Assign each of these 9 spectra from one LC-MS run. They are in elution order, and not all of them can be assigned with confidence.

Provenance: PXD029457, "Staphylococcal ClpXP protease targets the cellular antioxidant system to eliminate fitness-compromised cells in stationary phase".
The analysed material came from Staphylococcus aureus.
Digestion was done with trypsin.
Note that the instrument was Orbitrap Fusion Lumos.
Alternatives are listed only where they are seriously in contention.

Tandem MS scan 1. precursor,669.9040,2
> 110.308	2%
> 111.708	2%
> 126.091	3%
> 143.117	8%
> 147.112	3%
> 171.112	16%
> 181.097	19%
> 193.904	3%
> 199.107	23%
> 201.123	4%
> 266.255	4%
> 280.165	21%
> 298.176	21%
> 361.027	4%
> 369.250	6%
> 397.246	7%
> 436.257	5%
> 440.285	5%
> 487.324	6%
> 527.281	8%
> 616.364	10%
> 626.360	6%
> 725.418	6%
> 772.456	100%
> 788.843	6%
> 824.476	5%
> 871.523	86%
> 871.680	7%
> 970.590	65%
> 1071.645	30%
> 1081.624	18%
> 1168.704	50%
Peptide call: GIPTVVGVEK[Acetyl]AVK
Probability: 0.80
Runners-up: GIPTVVGVEKAVK[Acetyl] [0.10]
Explained peaks, taking the likeliest candidate: 772.456 is y(7), 871.523 is y(8), 970.590 is y(9), 1168.704 is y(11), 1071.645 is y(10), 199.107 is int PT, 280.165 is int PTV-18, 298.176 is int PTV, 181.097 is int PT-18, 171.112 is b(2), 616.364 is y(5), 143.117 is a(2), 397.246 is int PTVV, 487.324 is y(4), 201.123 is int TV, 147.112 is y(1), 126.091 is immonium K(ac)-17

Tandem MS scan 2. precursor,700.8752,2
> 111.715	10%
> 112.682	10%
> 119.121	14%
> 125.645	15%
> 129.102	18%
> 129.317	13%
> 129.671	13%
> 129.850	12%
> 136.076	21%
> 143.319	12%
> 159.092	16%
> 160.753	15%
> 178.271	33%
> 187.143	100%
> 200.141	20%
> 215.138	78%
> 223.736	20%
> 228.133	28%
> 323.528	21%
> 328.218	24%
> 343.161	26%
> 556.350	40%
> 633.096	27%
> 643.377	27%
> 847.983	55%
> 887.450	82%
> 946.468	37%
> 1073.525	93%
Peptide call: TILWDESPVNVK
Probability: 0.90
Explained peaks: 187.143 is a(2), 1073.525 is y(9), 887.450 is y(8), 215.138 is b(2), 556.350 is y(5), 643.377 is y(6), 328.218 is b(3), 129.102 is y(1)-18, 159.092 is immonium W

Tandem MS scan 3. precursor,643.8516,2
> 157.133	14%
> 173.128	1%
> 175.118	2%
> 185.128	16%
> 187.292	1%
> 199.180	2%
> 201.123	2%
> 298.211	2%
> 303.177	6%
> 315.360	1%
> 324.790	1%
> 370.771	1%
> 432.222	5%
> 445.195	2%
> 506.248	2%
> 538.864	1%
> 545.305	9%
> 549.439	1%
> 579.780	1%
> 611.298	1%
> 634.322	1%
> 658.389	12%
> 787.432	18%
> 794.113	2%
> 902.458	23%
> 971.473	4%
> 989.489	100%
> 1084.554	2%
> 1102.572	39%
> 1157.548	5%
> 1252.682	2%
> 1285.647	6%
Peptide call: ALISDELLEGAR
Probability: 0.99
Explained peaks: 989.489 is y(9), 1102.572 is y(10), 902.458 is y(8), 787.432 is y(7), 185.128 is b(2), 157.133 is a(2), 658.389 is y(6), 545.305 is y(5), 303.177 is y(3), 432.222 is y(4), 971.473 is y(9)-18, 1084.554 is y(10)-18, 201.123 is int IS, 175.118 is y(1), 445.195 is int ISDE, 298.211 is b(3), 611.298 is b(6)-18, 173.128 is int IS-28

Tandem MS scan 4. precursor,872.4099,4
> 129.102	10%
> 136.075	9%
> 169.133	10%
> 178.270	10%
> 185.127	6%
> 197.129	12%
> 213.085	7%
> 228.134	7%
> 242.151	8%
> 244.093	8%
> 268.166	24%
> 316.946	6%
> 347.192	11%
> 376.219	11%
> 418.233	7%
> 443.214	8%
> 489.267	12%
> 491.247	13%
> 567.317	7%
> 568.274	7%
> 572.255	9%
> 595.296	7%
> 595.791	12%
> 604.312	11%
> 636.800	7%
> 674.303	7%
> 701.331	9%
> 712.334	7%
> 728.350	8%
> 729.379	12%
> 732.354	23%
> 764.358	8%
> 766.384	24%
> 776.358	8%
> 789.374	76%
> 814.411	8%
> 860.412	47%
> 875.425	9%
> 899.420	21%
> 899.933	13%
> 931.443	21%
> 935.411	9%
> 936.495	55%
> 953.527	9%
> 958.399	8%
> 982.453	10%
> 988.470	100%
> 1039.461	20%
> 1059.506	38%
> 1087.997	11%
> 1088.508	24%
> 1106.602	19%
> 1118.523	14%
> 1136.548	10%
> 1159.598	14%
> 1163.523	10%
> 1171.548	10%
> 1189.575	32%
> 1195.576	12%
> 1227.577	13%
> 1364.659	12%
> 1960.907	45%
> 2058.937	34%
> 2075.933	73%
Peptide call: AGLPDLNQC[Carbamidomethyl]ETLVDYGNVYHDHEELIDTQK
Probability: 0.90
Explained peaks: 2075.933 is y(17), 1960.907 is y(16), 2058.937 is y(17)-17, 268.166 is int GLP, 1088.508 is y(18)(2+)+i, 899.420 is y(15)(2+), 1227.577 is y(10), 491.247 is y(4), 1364.659 is y(11), 1087.997 is y(18)(2+), 376.219 is y(3), 129.102 is y(1)-18, 136.075 is immonium Y, 764.358 is y(12)(2+), 242.151 is b(3), 568.274 is int PDLNQ, 674.303 is y(11)-17(2+), 567.317 is b(6)

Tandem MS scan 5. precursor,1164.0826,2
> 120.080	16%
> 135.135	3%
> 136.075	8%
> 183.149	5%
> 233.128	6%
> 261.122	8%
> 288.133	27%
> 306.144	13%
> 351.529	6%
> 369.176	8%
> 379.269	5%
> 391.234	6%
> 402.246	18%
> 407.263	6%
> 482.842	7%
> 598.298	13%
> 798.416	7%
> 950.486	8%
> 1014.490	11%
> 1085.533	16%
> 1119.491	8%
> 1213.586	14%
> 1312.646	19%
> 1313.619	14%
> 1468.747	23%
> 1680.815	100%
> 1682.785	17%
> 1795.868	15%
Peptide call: GTFIIDPDGVVQASEIN[Ammonia-loss]ADGIGR
Probability: 0.35
Explained peaks: 1680.815 is y(17), 288.133 is b(3)-18, 1468.747 is y(15), 1312.646 is y(13), 402.246 is y(4), 120.080 is immonium F, 1085.533 is y(11), 1795.868 is y(18), 1213.586 is y(12), 306.144 is b(3), 598.298 is y(12)-18(2+), 1014.490 is y(10), 369.176 is int PDGV, 798.416 is y(8)

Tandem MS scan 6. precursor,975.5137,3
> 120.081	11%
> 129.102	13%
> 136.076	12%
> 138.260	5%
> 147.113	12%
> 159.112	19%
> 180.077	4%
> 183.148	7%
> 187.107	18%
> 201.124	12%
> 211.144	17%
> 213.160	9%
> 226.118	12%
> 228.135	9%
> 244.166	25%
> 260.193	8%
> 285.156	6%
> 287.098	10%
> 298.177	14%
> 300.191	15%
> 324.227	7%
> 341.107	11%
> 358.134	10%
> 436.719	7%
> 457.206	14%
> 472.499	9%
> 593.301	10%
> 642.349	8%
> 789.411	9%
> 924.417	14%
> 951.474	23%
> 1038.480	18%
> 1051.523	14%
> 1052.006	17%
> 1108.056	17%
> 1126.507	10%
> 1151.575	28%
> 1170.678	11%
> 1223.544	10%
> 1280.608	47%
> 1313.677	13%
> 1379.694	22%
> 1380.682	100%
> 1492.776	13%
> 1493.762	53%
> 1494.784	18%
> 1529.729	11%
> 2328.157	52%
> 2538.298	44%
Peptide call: SVISPIIITNTDQAASINIYDENAVIK plus a sodium ion in place of a proton (+21.982 Da), site not determined
Probability: 0.40
Explained peaks: 2328.157 is y(21), 2538.298 is y(23), 951.474 is y(8), 159.112 is a(2), 187.107 is b(2), 1108.056 is y(20)(2+), 300.191 is b(3), 298.177 is int ISP, 1051.523 is y(19)(2+), 129.102 is y(1)-18, 136.076 is immonium Y, 147.113 is y(1), 260.193 is y(2), 324.227 is int PII, 285.156 is int NAV

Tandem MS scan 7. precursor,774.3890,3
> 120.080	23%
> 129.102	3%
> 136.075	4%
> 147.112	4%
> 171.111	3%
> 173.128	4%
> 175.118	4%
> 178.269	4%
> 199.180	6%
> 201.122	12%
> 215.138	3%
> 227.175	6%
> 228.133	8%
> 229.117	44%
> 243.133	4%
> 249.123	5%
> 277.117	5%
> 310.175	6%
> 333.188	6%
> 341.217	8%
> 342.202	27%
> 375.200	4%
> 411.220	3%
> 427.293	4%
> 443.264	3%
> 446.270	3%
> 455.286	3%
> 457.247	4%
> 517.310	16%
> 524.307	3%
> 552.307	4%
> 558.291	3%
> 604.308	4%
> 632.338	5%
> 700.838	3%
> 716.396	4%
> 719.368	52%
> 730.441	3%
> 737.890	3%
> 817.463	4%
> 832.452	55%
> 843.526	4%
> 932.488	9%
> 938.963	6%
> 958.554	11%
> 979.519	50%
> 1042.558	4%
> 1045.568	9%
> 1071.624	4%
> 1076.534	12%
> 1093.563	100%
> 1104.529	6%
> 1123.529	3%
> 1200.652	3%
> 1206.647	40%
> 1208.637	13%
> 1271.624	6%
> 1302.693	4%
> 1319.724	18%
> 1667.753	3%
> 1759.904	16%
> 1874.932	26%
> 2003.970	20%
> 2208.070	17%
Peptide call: LGFEN[Deamidated]GEVFREPLVEFFYK
Probability: 0.98
Explained peaks: 1874.932 is y(15), 120.080 is immonium F, 2003.970 is y(16), 2208.070 is y(18), 1759.904 is y(14), 1104.529 is y(18)(2+), 310.175 is y(2), 457.247 is y(3), 1042.558 is y(8), 147.112 is y(1), 604.308 is y(4), 136.075 is immonium Y, 171.111 is b(2), 129.102 is y(1)-18, 737.890 is y(11)(2+)

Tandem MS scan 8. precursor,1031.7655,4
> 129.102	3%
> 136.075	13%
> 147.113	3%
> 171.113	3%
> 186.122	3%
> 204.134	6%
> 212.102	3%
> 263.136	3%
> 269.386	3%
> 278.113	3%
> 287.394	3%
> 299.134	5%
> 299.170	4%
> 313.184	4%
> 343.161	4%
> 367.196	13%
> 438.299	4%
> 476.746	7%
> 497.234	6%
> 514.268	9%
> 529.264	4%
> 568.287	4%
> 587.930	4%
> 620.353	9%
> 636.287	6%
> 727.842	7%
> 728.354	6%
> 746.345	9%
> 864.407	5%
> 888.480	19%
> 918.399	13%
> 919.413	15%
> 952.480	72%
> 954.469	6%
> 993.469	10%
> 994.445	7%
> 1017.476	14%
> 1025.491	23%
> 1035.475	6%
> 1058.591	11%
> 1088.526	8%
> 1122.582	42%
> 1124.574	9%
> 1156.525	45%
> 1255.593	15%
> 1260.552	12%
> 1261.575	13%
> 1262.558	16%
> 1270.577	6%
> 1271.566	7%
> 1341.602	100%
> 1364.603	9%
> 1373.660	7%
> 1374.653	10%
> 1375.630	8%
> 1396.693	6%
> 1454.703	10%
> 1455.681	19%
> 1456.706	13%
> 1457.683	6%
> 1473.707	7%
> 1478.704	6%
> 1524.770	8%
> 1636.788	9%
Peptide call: LAQESPVNADMVIGVPNSSLSAASGYAEEIGLPYEM[Oxidation]GLVK picked at isotope +1
Probability: 0.60
Explained peaks: 952.480 is y(8), 1156.525 is b(11), 1122.582 is y(10), 1025.491 is b(10), 888.480 is y(8)-64, 1255.593 is b(12), 136.075 is immonium Y, 1058.591 is y(10)-64, 1524.770 is b(15), 476.746 is y(8)(2+), 497.234 is int PVNAD, 299.134 is int PNS, 529.264 is b(5), 313.184 is b(3), 147.113 is y(1), 129.102 is y(1)-18

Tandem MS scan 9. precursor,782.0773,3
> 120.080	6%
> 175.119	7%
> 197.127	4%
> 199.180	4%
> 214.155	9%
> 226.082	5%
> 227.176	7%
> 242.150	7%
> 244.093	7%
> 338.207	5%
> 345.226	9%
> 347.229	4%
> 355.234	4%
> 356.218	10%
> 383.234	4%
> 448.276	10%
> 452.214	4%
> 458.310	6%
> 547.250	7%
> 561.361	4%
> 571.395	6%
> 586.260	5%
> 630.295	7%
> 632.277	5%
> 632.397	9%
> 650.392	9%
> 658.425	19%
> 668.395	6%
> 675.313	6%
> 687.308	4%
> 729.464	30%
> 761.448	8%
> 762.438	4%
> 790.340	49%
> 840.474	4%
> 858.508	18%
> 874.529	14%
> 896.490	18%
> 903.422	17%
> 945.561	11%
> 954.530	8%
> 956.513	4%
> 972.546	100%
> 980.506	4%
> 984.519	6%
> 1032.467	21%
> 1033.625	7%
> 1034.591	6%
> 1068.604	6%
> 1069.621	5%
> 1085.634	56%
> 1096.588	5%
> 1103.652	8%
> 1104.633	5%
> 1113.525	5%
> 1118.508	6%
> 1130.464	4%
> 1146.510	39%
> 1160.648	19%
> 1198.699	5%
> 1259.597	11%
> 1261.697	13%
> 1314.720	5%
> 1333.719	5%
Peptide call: [Carbamidomethyl]-TPGFSGADLENLLNEASLIAVR
Probability: 0.60
Explained peaks: 972.546 is y(9), 1085.634 is y(10), 790.340 is b(8), 1146.510 is b(11), 729.464 is y(7), 1032.467 is b(10), 658.425 is y(6), 858.508 is y(8), 903.422 is b(9), 1259.597 is b(12), 345.226 is y(3), 954.530 is y(9)-18, 227.176 is int LL, 175.119 is y(1), 547.250 is b(5), 244.093 is int EN, 120.080 is immonium F, 458.310 is y(4), 675.313 is b(7), 1118.508 is a(11), 1068.604 is y(10)-17, 571.395 is y(5), 586.260 is b(6)-18, 226.082 is int EN-18, 199.180 is int LL-28